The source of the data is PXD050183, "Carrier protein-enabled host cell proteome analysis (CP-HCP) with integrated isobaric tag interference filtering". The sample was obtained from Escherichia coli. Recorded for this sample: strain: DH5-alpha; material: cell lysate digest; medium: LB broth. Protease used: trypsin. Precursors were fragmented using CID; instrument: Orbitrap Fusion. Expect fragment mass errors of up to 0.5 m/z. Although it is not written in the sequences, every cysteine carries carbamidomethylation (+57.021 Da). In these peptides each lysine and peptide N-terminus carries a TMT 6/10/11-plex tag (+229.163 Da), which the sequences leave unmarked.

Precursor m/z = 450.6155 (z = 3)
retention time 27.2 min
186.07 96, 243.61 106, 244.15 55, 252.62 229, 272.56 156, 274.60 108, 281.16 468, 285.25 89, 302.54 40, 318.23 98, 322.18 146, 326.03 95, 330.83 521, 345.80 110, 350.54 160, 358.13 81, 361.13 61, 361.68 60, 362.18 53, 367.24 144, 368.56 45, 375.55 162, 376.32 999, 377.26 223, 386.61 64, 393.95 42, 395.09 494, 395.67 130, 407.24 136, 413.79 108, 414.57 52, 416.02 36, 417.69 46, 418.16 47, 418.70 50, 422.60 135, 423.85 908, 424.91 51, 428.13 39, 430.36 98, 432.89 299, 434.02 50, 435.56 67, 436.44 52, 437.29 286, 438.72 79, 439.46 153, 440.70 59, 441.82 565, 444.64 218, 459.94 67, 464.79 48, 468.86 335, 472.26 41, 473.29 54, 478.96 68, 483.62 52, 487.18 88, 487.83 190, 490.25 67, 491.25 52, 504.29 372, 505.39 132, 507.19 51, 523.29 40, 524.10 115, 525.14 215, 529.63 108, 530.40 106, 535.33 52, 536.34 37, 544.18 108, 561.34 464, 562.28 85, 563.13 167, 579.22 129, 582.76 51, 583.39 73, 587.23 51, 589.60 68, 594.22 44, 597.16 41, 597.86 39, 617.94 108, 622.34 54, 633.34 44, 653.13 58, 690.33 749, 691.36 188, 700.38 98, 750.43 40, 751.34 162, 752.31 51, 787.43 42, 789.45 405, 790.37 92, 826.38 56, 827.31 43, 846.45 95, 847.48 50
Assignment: AFIEVGQK
Conf.: 99%
Modified residues: only the fixed ones
Formula: C57[13C]8H106N12[15N]2O16
Precursor error: +9.3 ppm
Intensity explained: 47%
Bonds covered: 3 of 7
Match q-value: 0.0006
From protein: Biotin carboxyl carrier protein of acetyl-CoA carboxylase (accB, P0ABE0)
Taxon: Escherichia coli
Marked peaks:
* 376.32 = y_1
* 423.85 = b_6²⁺
* 690.33 = b_4
* 330.83 = y_4²⁺
* 395.09 = y_5²⁺ or b_5²⁺
* 281.16 = y_3²⁺ or b_3²⁺
* 561.34 = y_3 or b_3
* 789.45 = y_5 or b_5
* 504.29 = y_2
* 252.62 = y_2²⁺
* 377.26 = y_1 M+1
* 444.64 = precursor-H2O³⁺
* 487.83 = b_7²⁺
* 691.36 = b_4 M+1
* 505.39 = y_2 M+1
* 345.80 = b_4²⁺
* 846.45 = b_6
* 847.48 = b_6 M+1